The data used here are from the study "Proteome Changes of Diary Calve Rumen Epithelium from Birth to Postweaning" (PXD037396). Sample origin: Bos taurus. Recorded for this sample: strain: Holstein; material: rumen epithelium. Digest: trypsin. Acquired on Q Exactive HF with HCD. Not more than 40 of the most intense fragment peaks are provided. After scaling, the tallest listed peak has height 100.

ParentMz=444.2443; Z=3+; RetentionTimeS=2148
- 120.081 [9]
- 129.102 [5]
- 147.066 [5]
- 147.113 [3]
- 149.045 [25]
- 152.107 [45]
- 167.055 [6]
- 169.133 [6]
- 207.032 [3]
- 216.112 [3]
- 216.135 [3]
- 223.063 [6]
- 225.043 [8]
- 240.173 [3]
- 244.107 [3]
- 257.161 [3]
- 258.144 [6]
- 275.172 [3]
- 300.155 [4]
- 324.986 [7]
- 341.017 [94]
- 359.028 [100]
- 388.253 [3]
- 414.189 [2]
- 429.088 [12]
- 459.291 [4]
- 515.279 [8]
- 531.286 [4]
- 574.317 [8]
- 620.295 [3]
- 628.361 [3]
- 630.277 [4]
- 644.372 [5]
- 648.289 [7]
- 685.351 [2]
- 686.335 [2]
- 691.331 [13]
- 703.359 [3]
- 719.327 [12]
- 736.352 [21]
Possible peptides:
  SKLADLEDALQK - high, 90%
Elemental formula: C57H99N15O21
Monoisotopic mass: 1329.7140 Da
Error: -2.2 ppm
Cleavages seen: 8 of 11
Neutral mass: 1329.711 Da
Order not shown by the fragments: S1-K2, L3-D5
Fragment matches: 147.113: y1 | 275.172: y2 | 388.253: y3 | 459.291: y4 | 574.317: y5 | 703.359: y6 | 216.135: b2 | 515.279: b5 | 258.144: b5^2 | 628.361: b6 | 129.102: y1-H2O | 257.161: y2-H2O | 685.351: y6-H2O | 686.335: y6-NH3